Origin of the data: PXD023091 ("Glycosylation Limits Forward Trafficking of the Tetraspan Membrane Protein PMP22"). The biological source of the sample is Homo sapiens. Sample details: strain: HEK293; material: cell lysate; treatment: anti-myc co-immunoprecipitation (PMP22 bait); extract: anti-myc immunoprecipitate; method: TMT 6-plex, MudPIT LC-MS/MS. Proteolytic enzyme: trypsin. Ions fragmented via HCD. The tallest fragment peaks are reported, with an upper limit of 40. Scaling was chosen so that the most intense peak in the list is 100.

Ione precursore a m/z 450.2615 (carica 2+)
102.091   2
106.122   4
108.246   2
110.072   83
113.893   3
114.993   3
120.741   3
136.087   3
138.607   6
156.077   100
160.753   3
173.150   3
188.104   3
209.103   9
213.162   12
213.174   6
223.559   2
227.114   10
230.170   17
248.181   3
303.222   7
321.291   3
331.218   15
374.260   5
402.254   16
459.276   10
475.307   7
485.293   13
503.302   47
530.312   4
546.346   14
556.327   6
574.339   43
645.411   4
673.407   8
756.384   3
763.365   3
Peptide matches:
- (tmt)-TATAVAH (near certain, 99%)
PTMs: a TMT 6/10/11-plex tag on the N-terminus
Chemical formula: C36[13C]4H67N10[15N]O12
Monoisotopic mass: 898.5075 Da
Backbone bonds with an ion: 6 of 6
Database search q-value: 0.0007
Protein's organism: Homo sapiens
Specificity: one end was not made by the enzyme
Peak annotations:
ion	m/z
y1+	156.077
y2+	227.114
b1+	331.218
b2+	402.254
b3+	503.302
b4+	574.339
b5+	673.407
y2-H2O+	209.103
b3-H2O+	485.293
b4-H2O+	556.327
a1+	303.222
a2+	374.260
a3+	475.307
a4+	546.346
a5+	645.411
H immonium	110.072
whole tag	230.170